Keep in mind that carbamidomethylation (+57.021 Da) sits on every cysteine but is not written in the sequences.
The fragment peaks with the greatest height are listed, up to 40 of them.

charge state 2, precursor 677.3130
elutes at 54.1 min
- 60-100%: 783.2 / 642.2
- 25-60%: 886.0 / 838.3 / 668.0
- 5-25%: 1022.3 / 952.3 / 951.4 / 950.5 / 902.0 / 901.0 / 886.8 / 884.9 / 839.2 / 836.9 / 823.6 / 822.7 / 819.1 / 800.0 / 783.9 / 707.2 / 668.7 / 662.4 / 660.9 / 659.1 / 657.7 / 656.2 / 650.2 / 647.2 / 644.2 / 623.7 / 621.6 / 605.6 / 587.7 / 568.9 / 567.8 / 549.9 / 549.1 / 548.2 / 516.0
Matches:
1) SMIALMDTDGSGR, probability 90%
Modified residues: none
Formula: C53H92N16O21S2
Precursor error: +3.7 ppm
Intensity explained: 12%
Bond coverage: 3 of 12
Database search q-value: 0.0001
Precursor neutral mass: 1352.611 Da
Order taken from the database: S1-I3, A4-L5, D7-R13
Marked peaks: 707.2: y7 | 838.3: y8 | 1022.3: y10 | 516.0: b5 | 647.2: b6 | 839.2: y8 isotope

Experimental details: The protease here was trypsin. The fragmentation method was CID. The fragment scans are low resolution (about ±0.5 m/z).